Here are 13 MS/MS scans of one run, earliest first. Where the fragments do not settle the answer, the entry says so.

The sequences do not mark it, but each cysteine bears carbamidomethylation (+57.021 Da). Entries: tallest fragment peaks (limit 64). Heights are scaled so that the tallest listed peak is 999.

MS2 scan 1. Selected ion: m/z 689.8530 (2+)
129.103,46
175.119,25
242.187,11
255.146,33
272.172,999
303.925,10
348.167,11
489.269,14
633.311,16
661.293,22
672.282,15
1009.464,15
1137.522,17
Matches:
1) LKQTEN(+0.98)AFSPSR | 75%
Marked peaks: 175.119: y1 | 1009.464: y9 | 1137.522: y10 | 633.311: y11^2+ | 242.187: b2

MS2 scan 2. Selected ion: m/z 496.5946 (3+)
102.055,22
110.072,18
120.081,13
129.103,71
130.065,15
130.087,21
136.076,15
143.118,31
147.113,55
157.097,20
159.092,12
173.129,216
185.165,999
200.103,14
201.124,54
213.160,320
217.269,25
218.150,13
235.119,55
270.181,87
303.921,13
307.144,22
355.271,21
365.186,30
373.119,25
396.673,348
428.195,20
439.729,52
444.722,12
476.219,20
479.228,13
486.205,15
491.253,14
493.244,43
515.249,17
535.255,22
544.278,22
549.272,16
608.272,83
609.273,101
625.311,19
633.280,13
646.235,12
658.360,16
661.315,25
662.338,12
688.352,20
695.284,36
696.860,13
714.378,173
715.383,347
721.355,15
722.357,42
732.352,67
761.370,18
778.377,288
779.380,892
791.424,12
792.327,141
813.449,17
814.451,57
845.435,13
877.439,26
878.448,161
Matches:
1) QKWQALAEQQEK with an M+1 precursor | 80%
Marked peaks: 147.113: y1 | 661.315: y5 | 732.352: y6 | 845.435: y7 | 129.103: y1-18 | 130.087: y1-17 | 515.249: y4-17 | 625.311: b5-17 | 102.055: imm. E | 159.092: imm. W

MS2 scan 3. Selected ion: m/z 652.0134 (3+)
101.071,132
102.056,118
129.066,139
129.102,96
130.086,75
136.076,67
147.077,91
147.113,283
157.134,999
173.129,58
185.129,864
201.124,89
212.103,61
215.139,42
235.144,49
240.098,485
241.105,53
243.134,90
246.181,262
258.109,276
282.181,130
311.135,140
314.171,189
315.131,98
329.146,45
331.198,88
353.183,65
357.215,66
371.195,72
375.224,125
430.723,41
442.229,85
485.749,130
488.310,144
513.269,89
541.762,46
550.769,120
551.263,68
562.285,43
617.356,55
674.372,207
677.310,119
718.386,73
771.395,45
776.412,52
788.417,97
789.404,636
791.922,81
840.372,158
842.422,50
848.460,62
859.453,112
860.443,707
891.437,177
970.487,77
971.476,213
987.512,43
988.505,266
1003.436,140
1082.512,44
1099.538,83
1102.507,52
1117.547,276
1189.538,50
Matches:
1) EQLFAVNHDKLTSVSHK with an M+1 precursor | 80%
Marked peaks: 147.113: y1 | 718.386: y13^2+ | 848.460: y15^2+ | 258.109: b2 | 371.195: b3 | 791.922: b14^2+ | 129.102: y1-18 | 130.086: y1-17 | 240.098: b2-18 | 353.183: b3-18 | 102.056: a1 | 101.071: imm. Q

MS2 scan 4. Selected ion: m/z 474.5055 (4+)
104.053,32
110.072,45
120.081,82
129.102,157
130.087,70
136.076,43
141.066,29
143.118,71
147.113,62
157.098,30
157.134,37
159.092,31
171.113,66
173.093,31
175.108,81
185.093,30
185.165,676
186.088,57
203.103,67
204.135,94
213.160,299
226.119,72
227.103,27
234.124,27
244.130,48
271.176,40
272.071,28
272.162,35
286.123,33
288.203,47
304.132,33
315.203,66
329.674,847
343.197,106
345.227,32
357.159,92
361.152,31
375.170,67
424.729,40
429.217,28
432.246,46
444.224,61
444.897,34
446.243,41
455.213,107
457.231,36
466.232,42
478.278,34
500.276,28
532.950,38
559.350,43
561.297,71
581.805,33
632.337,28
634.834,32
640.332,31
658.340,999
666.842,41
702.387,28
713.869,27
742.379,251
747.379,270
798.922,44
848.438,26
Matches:
1) LGGAIGSAHLKEEASGELR | 90%
Modified residues: none; Chemical formula: C80H135N25O28; From protein: Synemin (Synm, Q70IV5)
Marked peaks: 288.203: y2 | 561.297: y5 | 632.337: y6 | 634.834: y11^2+ | 713.869: y13^2+ | 742.379: y14^2+ | 798.922: y15^2+ | 532.950: y15^3+ | 171.113: b2 | 271.176: y2-17 | 143.118: a2 | 110.072: imm. H

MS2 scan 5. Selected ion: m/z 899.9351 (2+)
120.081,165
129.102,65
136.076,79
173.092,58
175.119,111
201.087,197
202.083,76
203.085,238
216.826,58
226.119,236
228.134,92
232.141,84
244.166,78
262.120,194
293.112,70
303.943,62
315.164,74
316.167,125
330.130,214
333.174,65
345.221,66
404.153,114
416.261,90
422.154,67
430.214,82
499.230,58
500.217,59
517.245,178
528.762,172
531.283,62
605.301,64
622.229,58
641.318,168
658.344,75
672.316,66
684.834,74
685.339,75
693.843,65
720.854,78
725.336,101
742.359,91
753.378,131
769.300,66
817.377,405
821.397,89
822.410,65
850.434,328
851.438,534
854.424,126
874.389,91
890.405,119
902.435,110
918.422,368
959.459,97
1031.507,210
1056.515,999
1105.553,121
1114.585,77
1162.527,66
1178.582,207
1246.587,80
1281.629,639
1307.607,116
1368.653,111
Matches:
1) MALNSPQPGPAEMELGR with an M+1 precursor | 99%
Modified residues: none; Chemical formula: C75H124N22O25S2; From protein: Inositol 1,4,5-triphosphate receptor associated 1 (Irag1, Q9WUX5)
Marked peaks: 175.119: y1 | 232.141: y2 | 345.221: y3 | 605.301: y5 | 902.435: y8 | 959.459: y9 | 1056.515: y10 | 528.762: y10^2+ | 1281.629: y12 | 641.318: y12^2+ | 1368.653: y13 | 684.834: y13^2+ | 203.085: b2 | 316.167: b3 | 430.214: b4 | 517.245: b5 | 742.359: b7 | 499.230: b5-18 | 500.217: b5-17 | 725.336: b7-17 | 821.397: b8-18 | 226.119: int GPA | 685.339: y13^2+ iso1

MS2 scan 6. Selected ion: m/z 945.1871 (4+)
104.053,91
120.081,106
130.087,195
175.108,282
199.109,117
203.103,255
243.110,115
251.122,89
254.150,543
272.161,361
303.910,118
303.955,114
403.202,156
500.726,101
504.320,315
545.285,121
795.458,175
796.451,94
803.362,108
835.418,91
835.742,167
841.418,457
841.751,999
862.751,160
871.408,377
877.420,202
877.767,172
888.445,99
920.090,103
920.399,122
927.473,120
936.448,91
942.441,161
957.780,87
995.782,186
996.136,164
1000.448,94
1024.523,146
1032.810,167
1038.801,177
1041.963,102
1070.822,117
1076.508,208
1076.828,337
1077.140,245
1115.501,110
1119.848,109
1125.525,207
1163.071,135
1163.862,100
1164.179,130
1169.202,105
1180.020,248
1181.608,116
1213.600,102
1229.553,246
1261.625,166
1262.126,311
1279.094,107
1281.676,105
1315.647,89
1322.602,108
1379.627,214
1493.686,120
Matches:
1) ASIMFNQNINSVVEFCTEKNHNQEAPNDQNQR with an M+1 precursor | 70%
2) ASIMFNQN(+0.98)INSVVEFCTEKNHNQEAPNDQNQR | 10%
Either deamidation, or the instrument picked a heavier isotope.
From protein: Calcium-activated chloride channel regulator 1 (Clca1, Q9D7Z6)
Marked peaks under the best match: 545.285: y4 | 871.408: y7 | 942.441: y8 | 1041.963: y17^2+ | 1115.501: y18^2+ | 1180.020: y19^2+ | 1229.553: y20^2+ | 1279.094: y21^2+ | 1322.602: y22^2+ | 1379.627: y23^2+ | 920.090: y23^3+ | 957.780: y24^3+ | 995.782: y25^3+ | 1076.508: y27^3+ | 1125.525: y28^3+ | 1169.202: y29^3+ | 272.161: b3 | 403.202: b4 | 254.150: b3-18 | 1493.686: b26-17^2+ | 104.053: imm. M | 120.081: imm. F

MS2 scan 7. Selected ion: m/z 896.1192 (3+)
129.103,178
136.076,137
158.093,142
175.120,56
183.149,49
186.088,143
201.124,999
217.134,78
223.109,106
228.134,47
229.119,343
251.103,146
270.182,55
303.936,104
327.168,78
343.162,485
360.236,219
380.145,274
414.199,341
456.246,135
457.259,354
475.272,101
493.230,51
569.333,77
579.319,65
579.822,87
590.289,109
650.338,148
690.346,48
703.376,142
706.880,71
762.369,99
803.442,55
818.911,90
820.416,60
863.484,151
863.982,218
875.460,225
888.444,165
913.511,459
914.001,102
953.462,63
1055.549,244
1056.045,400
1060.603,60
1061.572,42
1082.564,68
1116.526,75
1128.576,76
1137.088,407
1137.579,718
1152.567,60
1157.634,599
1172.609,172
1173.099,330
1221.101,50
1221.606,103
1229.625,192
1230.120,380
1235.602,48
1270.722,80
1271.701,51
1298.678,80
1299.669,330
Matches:
1) DINAYN(-17.03)GETPTEKLPFPIIDDKGR | 70%
Marked peaks: 175.120: y1 | 360.236: y3 | 590.289: y5 | 703.376: y6 | 913.511: y8 | 457.259: y8^2+ | 1157.634: y10 | 579.319: y10^2+ | 1270.722: y11 | 863.484: y15^2+ | 914.001: y16^2+ | 1055.549: y19^2+ | 1137.088: y20^2+ | 1172.609: y21^2+ | 1229.625: y22^2+ | 229.119: b2 | 343.162: b3 | 414.199: b4 | 158.093: y1-17 | 1128.576: y20-17^2+ | 1221.101: y22-17^2+ | 201.124: a2 | 186.088: int NA | 228.134: int IN | 456.246: int PTEK | 569.333: int PTEKL | 136.076: imm. Y | 579.822: y10^2+ iso1 | 863.982: y15^2+ iso1 | 1056.045: y19^2+ iso1 | 1221.606: y22-17^2+ iso1 | 1230.120: y22^2+ iso1

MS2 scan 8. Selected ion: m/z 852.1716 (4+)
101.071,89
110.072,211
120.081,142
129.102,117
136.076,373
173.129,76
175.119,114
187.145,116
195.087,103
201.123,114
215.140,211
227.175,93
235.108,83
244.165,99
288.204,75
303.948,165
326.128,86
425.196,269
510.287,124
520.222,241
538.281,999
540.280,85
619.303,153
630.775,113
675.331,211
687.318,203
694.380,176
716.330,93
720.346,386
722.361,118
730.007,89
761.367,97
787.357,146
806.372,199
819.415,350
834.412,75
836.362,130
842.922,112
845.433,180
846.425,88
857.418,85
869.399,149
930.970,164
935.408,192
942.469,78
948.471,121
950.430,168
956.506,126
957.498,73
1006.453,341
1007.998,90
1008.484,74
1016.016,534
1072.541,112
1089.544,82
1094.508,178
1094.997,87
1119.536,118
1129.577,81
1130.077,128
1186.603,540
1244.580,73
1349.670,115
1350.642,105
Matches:
1) HGMVIPSM(+15.99)YNNLGLFINHYPNGVVTVNCAR with an M+2 precursor | 95%
Modified residues: oxidation on M8; Chemical formula: C150H231N43O42S3; From protein: Periostin (Postn, Q62009)
Marked peaks: 175.119: y1 | 520.222: y4 | 619.303: y5 | 720.346: y6 | 819.415: y7 | 1089.544: y10 | 1186.603: y11 | 1349.670: y12 | 675.331: y12^2+ | 857.418: y15^2+ | 930.970: y16^2+ | 1016.016: y18^2+ | 1072.541: y19^2+ | 1129.577: y20^2+ | 195.087: b2 | 326.128: b3 | 425.196: b4 | 538.281: b5 | 722.361: b7 | 869.399: b8 | 630.775: b11^2+ | 687.318: b12^2+ | 957.498: y9-18 | 510.287: a5 | 173.129: int VT-28 | 201.123: int VT | 110.072: imm. H | 120.081: imm. F | 136.076: imm. Y | 1130.077: y20^2+ iso1

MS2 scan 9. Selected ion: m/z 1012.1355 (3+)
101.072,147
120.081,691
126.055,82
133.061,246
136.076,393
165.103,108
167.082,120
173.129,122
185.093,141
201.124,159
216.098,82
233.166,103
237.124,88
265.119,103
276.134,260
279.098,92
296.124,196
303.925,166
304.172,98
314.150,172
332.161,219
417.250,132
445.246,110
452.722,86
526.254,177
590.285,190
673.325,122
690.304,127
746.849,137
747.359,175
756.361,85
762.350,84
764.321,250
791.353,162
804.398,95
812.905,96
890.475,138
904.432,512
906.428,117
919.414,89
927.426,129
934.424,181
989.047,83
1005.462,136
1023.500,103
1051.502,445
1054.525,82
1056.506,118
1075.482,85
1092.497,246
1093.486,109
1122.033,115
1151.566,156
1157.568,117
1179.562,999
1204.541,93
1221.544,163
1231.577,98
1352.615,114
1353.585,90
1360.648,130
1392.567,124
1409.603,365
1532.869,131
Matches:
1) TNLDEFAMGSGSTDGVFGPVRNPWTYSK with an M+1 precursor | 50%
Marked peaks: 1056.506: y20^2+ | 1122.033: y21^2+ | 1157.568: y22^2+ | 216.098: b2 | 791.353: b7 | 120.081: imm. F | 136.076: imm. Y

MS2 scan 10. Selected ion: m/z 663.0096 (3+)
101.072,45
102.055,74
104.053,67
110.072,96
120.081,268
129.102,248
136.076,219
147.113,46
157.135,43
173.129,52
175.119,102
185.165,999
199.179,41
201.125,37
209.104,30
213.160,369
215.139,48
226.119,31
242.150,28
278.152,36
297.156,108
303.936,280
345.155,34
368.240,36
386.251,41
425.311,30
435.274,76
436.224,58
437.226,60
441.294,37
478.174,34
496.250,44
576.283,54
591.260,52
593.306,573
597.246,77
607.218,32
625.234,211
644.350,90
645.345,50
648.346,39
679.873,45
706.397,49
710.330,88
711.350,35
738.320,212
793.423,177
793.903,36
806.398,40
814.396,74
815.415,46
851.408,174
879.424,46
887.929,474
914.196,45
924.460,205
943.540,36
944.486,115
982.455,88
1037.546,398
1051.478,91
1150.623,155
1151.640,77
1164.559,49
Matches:
1) VLFD(-18.01)GDAHILMSIPSSFR | 45%
2) VLFDGD(-18.01)AHILMSIPSSFR | 45%
Localization is not certain.
From protein: Mucin-2 (Fcgbp, E9Q9C6)
Marked peaks under the best match: 175.119: y1 | 496.250: y4 | 593.306: y5 | 297.156: y5^2+ | 706.397: y6 | 793.423: y7 | 924.460: y8 | 1037.546: y9 | 1150.623: y10 | 644.350: y11^2+ | 679.873: y12^2+ | 814.396: y15^2+ | 887.929: y16^2+ | 944.486: y17^2+ | 213.160: b2 | 576.283: y5-17 | 879.424: y16-17^2+ | 185.165: a2 | 173.129: int SI-28 | 201.125: int SI | 209.104: int AH | 435.274: int AHIL | 104.053: imm. M | 110.072: imm. H | 120.081: imm. F

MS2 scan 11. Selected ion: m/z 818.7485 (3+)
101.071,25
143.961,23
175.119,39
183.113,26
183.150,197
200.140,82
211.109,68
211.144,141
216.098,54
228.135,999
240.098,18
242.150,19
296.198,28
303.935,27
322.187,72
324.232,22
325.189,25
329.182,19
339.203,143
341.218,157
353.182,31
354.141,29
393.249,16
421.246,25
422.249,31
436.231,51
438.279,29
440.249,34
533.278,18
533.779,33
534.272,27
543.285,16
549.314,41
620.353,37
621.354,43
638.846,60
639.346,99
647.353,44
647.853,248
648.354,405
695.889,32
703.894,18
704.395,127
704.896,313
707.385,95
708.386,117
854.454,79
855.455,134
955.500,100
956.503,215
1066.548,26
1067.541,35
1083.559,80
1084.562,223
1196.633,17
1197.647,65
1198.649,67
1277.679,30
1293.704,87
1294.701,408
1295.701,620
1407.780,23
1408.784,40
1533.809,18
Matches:
1) EQNIGDIQVLN(+0.98)GYFVHYFAPK with an M+1 precursor | 25%
2) EQNIGDIQVLNGYFVHYFAPK with an M+2 precursor | 20%
Either deamidation, or the instrument picked a heavier isotope.
Marked peaks under the best match: 956.503: y16^2+ | 240.098: b2-18 | 354.141: b3-18 | 101.071: imm. Q

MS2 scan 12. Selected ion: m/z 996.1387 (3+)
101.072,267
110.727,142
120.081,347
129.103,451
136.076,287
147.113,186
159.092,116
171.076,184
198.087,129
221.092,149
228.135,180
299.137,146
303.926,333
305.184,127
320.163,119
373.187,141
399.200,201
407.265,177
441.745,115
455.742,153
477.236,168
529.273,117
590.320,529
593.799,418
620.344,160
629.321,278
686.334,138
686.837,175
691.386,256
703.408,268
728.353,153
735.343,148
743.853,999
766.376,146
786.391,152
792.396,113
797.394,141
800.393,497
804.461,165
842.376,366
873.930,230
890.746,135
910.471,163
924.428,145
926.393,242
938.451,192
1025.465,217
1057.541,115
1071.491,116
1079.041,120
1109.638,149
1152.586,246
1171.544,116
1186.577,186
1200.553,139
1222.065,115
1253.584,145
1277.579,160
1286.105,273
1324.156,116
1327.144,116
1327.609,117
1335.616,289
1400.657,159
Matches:
1) SRGPN(+0.98)GNSAPFQLQMFDIVCSTSWASK | 30%
2) SRGPNGN(+0.98)SAPFQLQMFDIVCSTSWASK | 5%
Localization is not certain.
Marked peaks under the best match: 147.113: y1 | 305.184: y3 | 766.376: y7 | 926.393: y8 | 1025.465: y9 | 1253.584: y11 | 1400.657: y12 | 842.376: b9 | 728.353: b14^2+ | 129.103: y1-18 | 1200.553: y21-17^2+ | 1286.105: y23-18^2+ | 101.072: imm. Q | 120.081: imm. F | 159.092: imm. W

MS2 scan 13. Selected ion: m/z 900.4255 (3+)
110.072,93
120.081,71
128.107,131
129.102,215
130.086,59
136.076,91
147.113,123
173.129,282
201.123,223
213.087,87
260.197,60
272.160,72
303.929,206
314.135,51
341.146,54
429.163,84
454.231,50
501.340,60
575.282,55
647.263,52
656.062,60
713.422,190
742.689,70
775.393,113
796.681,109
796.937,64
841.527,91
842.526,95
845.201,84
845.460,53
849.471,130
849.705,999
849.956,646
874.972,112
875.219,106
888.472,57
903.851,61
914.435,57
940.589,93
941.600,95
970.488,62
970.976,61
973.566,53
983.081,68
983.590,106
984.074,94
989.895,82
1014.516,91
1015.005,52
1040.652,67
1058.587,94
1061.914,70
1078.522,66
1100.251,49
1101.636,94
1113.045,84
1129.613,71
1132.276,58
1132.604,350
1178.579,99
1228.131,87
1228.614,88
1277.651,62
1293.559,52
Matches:
1) CDEFEKGSPDQYLAGLLSLAENNK with an M+1 precursor | 80%
2) CDEFEKGSPDQ(+0.98)YLAGLLSLAENNK | 5%
Either deamidation, or the instrument picked a heavier isotope.
From protein: Deoxyribonuclease TATDN1 (Tatdn1, Q6P8M1)
Marked peaks under the best match: 147.113: y1 | 575.282: y5 | 775.393: y7 | 888.472: y8 | 1058.587: y10 | 1129.613: y11 | 647.263: b11^2+ | 129.102: y1-18 | 130.086: y1-17 | 120.081: imm. F | 136.076: imm. Y

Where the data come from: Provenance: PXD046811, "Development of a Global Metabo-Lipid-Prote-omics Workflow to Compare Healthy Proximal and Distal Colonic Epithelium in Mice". Biological source: Mus musculus. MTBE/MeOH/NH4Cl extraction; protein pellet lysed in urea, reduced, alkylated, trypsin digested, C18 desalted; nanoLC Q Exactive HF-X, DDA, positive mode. The sample: genotype: wild type; health: healthy. Cleavage enzyme: trypsin. The spectra come from Q Exactive HF-X, and fragmentation was by HCD.